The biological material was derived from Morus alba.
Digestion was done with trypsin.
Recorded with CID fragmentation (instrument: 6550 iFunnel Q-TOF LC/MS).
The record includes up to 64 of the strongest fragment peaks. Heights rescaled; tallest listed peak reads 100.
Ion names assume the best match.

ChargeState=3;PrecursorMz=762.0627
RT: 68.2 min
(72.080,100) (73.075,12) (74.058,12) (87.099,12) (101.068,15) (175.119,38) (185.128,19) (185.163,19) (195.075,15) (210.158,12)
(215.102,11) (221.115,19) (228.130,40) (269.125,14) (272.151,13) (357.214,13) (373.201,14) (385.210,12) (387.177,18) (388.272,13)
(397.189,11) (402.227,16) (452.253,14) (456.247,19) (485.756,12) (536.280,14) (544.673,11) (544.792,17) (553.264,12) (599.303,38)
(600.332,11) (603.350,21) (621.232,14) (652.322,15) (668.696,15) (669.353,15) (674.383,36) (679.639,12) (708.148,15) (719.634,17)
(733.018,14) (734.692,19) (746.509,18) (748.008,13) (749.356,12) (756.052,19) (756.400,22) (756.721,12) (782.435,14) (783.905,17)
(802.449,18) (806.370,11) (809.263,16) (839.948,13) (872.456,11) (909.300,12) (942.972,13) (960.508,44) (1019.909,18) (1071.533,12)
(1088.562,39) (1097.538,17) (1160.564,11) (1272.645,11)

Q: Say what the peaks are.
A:
* 175.119 = y1 +R
* 603.350 = y5
* 674.383 = y6 +A
* 802.449 = y7 +Q
* 452.253 = y8^2+ +T
* 960.508 = y9 +G
* 1088.562 = y10 +Q
* 544.792 = y10^2+
* 185.128 = b2 +IA
* 385.210 = b4 +EA
* 456.247 = b5 +A
* 669.353 = b7 +NV
* 782.435 = b8 +L
* 1097.538 = b11 +EEG
* 1071.533 = y10-NH3
* 536.280 = y10-NH3^2+
* 553.264 = b6-NH3
* 652.322 = b7-NH3
* 357.214 = a4
* 756.052 = parent-H2O^3+
* 756.400 = parent-NH3^3+
* 72.080 = immonium V

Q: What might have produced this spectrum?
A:
  IAEAANVLEEGVQGTQASEIVR [0.99]

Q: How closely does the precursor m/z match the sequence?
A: The error is -1.9 ppm relative to the theoretical m/z of 762.0642.